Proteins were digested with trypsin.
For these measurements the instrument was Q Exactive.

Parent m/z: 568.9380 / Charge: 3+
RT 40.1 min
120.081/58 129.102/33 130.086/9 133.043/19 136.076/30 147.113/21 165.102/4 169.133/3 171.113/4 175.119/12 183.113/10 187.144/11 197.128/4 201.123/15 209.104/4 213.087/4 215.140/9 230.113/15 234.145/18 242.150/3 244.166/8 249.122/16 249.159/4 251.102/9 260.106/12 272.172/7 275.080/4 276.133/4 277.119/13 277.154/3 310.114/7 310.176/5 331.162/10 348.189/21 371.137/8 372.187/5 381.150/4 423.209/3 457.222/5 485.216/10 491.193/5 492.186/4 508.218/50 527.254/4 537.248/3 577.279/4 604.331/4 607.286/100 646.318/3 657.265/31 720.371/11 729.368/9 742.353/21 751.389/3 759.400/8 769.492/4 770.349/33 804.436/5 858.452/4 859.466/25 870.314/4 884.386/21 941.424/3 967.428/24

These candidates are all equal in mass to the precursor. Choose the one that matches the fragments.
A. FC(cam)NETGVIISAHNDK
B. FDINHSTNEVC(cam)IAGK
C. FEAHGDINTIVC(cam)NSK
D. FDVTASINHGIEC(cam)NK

FEAHGDINTIVC(cam)NSK, listed as C.

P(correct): 0.99
What each peak is:
| m/z | ion |
|---|---|
| 607.286 | y5 |
| 120.081 | immonium F |
| 508.218 | y4 |
| 770.349 | b7 |
| 129.102 | y1-H2O |
| 657.265 | b6 |
| 967.428 | b9-H2O |
| 884.386 | b8 |
| 742.353 | a7 |
| 348.189 | y3 |
| 147.113 | y1 |
| 133.043 | immonium C(cam) |
| 234.145 | y2 |
| 249.122 | a2 |
| 277.119 | b2 |
| 260.106 | internal VC(cam) |
| 187.144 | internal TI-CO |
| 720.371 | y6 |
| 485.216 | b4 |
| 331.162 | y3-NH3 |
| 130.086 | y1-NH3 |
| 215.140 | internal TI |
| 310.114 | internal HGD |
| 457.222 | a4 |
| 491.193 | y4-NH3 |
| 275.080 | internal C(cam)N |
| 381.150 | internal AHGD |
| 197.128 | internal TI-H2O |
| 209.104 | internal AH |